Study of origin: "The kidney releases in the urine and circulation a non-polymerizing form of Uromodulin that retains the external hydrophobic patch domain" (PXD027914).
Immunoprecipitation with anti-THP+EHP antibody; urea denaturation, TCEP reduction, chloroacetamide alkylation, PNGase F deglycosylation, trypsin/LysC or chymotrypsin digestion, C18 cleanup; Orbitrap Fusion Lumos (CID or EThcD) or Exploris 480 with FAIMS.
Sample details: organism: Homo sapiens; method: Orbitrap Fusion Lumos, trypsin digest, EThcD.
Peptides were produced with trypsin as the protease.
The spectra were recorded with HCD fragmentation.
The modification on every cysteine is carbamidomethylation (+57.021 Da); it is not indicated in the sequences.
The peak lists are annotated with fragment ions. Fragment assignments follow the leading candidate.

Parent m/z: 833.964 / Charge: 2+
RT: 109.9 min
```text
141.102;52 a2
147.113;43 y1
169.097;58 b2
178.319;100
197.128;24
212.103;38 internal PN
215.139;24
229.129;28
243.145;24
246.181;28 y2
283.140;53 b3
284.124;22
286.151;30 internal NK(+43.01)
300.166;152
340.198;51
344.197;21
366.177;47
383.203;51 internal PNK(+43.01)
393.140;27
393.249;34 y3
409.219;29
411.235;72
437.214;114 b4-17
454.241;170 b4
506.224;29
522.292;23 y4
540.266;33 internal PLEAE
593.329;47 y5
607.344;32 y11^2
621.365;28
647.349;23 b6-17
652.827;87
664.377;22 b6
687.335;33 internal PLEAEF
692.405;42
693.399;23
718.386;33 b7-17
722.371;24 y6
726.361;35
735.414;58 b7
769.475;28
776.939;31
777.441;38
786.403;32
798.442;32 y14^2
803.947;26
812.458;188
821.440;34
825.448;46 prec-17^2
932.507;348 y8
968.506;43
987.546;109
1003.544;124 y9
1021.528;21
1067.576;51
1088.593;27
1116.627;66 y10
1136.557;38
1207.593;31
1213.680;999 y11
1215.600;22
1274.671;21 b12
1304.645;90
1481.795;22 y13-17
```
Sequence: APNK(+43.01)PLAPLEAEFVK
Posterior probability: 80%
Competing matches: (+43.01)-APNKPLAPLEAEFVK - 10%